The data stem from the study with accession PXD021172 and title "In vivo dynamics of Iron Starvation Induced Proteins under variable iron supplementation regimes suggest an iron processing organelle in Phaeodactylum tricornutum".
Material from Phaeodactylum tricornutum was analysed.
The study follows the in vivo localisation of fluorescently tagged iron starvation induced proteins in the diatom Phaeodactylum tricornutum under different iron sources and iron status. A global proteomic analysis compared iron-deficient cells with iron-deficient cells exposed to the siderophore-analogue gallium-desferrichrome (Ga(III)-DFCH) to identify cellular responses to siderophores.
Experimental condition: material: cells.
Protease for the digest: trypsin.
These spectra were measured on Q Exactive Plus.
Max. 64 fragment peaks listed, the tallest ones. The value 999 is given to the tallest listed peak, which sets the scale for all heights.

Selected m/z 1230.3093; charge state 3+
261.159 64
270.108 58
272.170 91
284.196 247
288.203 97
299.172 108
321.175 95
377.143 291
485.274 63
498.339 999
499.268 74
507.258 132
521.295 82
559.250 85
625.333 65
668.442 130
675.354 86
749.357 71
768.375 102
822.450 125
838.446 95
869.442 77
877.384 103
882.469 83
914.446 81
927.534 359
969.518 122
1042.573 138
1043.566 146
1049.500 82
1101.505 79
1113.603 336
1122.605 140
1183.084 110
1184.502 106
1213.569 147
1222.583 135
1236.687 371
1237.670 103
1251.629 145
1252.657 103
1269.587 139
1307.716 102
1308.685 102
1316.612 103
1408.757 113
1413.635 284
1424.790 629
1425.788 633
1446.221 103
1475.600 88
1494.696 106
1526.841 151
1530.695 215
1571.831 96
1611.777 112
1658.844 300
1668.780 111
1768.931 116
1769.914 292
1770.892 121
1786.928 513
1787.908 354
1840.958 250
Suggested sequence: FLTYIENKLEGNQWLAGGETPTIADC[Carbamidomethyl]VAVPILR (prob. 90%)
Calculated monoisotopic mass: 3687.8971 Da
Matched intensity: 37%
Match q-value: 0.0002
From protein: Glutathione S-transferase (PTTT1_LOCUS40471, A0A8J9XAF6)
Species: Phaeodactylum tricornutum
Measured neutral mass: 3687.906 Da
Order not shown by the fragments: F1-L2, T3-L9, E10-G11, N12-A16, G17-T20, P21-I23, C26-V27, A28-V29, P30-I31, L32-R33
What each peak is:
261.159 64 b2+
270.108 58 ?
272.170 91 ?
284.196 247 ?
288.203 97 y2+
299.172 108 int. LAGG
321.175 95 ?
377.143 291 ?
485.274 63 int. IENK
498.339 999 y4+
499.268 74 int. QWLA
507.258 132 b4-H2O+
521.295 82 ?
559.250 85 ?
625.333 65 ?
668.442 130 y6+
675.354 86 ?
749.357 71 ?
768.375 102 ?
822.450 125 ?
838.446 95 ?
869.442 77 ?
877.384 103 ?
882.469 83 ?
914.446 81 ?
927.534 359 y8+
969.518 122 ?
1042.573 138 y9+
1043.566 146 ?
1049.500 82 ?
1101.505 79 ?
1113.603 336 y10+
1122.605 140 b9+
1183.084 110 ?
1184.502 106 ?
1213.569 147 ?
1222.583 135 ?
1236.687 371 ?
1237.670 103 ?
1251.629 145 ?
1252.657 103 ?
1269.587 139 ?
1307.716 102 ?
1308.685 102 b11+
1316.612 103 ?
1408.757 113 ?
1413.635 284 ?
1424.790 629 y13+
1425.788 633 y13+ 13C
1446.221 103 ?
1475.600 88 ?
1494.696 106 ?
1526.841 151 ?
1530.695 215 ?
1571.831 96 ?
1611.777 112 ?
1658.844 300 ?
1668.780 111 ?
1768.931 116 y17+
1769.914 292 ?
1770.892 121 ?
1786.928 513 ?
1787.908 354 ?
1840.958 250 ?
Likely interfering peptide: GLSGFNVGASYTAGPLFTSLTVSSK [z=2] - y3+ 321.175, y5+ 521.295, y8+ 822.450, y9+ 969.518, y12+ 1236.687, y13+ 1307.716, y14+ 1408.757, y15+ 1571.831, y18+ 1786.928